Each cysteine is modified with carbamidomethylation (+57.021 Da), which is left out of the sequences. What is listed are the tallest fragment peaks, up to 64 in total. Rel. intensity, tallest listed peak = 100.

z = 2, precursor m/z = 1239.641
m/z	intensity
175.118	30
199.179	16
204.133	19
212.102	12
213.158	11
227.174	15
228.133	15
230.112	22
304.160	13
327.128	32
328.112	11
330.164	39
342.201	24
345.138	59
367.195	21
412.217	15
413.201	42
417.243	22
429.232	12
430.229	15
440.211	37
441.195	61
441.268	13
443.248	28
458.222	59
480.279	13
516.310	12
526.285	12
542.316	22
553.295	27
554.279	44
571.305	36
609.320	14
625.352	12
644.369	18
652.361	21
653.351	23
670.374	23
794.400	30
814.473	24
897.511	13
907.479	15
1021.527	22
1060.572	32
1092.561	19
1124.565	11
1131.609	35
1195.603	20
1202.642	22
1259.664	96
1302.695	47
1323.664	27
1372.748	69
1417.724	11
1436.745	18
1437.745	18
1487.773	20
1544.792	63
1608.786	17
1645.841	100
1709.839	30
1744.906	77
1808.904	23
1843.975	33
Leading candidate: QTDLLVVTGDIGAAYM[+15.9949]GLQVLER, probability 99%
Mods: oxidation on M16 | Molecular formula: C108H180N28O36S | Calculated monoisotopic mass: 2477.2836 Da | Share of listed intensity explained: 82% | Backbone bonds with an ion: 17 of 22 | From protein: Thiamine-monophosphate kinase (thiL, A5FLT7) | Location: 166-188 | Species: Flavobacterium johnsoniae | Measured neutral mass: 2477.267 Da | Order not fixed by the main ion series: Q1-T2, G9-D10, G12-A13, Y15-M16, G17-L18
Peak identities:
1645.841: y16-64
1259.664: y12-64
1744.906: y17-64
1372.748: y13-64
1544.792: y15-64
441.195: b4-17
458.222: b4
345.138: b3
554.279: b5-17
330.164: int TDL
440.211: b4-18
571.305: b5
1131.609: y10-64
1843.975: y18-64
1060.572: y9-64
327.128: b3-18
1709.839: y16
175.118: y1
443.248: int TDLL
1323.664: y12
553.295: b5-18
342.201: int DLL
814.473: y7
670.374: b6
653.351: b6-17
1808.904: y17
417.243: y3
1202.642: y11-64
230.112: b2
652.361: b6-18
1487.773: y14-64
1195.603: y10
1437.745: y13 iso1
644.369: y5
1436.745: y13
1608.786: y15
199.179: int LL-28
430.229: a4
227.174: int LL
228.133: int QV
441.268: int DLLV
897.511: y8-64
304.160: y2
516.310: y4
212.102: b2-18
328.112: b3-17
213.158: int LV
1124.565: y9

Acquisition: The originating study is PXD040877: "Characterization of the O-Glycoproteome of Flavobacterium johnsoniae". The sample was sourced from Flavobacterium johnsoniae UW101. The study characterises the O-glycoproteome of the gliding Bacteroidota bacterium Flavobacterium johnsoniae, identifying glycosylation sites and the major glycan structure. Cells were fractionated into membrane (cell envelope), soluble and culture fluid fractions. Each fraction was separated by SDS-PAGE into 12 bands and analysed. Sample details: strain: UW101; material: soluble fraction; extract: SDS-PAGE gel bands, trypsin digest. Proteins were cut into peptides with trypsin. Data acquired on Orbitrap Fusion Lumos.